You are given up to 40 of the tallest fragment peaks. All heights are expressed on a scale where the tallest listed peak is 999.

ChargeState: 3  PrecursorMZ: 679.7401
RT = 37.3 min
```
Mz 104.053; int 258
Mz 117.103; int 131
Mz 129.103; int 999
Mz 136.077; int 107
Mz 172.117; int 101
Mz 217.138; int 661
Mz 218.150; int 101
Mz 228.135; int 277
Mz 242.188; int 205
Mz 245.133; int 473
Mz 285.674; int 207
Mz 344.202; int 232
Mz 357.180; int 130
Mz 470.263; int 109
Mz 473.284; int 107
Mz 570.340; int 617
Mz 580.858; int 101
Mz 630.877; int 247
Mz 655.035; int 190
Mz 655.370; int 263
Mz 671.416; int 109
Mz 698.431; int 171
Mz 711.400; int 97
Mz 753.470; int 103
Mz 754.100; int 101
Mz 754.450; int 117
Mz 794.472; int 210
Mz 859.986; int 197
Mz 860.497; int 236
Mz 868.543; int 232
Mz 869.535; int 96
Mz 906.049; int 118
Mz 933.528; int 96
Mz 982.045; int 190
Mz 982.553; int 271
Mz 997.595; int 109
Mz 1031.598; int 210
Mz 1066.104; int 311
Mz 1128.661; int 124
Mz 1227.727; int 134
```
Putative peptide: VQLENLIVLDQLKLAEAK (high)
PTMs: none | Monoisotopic mass: 2036.1881 Da | Backbone bonds with an ion: 5 of 17 | Protein's organism: Acididesulfobacillus acetoxydans
Identified fragments: 129.103 y1-H2O | 228.135 b2 | 1227.727 y11 | 1128.661 y10 | 470.263 b4 | 218.150 y2
Probable second peptide in the scan: MLVLKPAPFMDIVTKYGIKPGAVAR, charge 4, m/z 679.65; its peaks: 245.133 b2 | 344.202 b3 | 473.284 y5 | 698.431 y7 | 753.470 b7 | 997.595 b9 | 1031.598 y10

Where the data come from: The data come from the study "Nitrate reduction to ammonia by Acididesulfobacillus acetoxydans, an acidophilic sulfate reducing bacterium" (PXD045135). Sample source (organism): Acididesulfobacillus acetoxydans. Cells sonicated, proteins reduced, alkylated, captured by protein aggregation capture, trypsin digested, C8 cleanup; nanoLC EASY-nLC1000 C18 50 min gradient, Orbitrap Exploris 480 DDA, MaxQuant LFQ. Sample details: strain: DSM 29876; material: cells; medium: anoxic basal medium with glycerol and yeast extract; time: mid-exponential phase; treatment: sulfate as electron acceptor (20 mM sulfate). The sample was digested using trypsin. Setup: Orbitrap Exploris 480, HCD.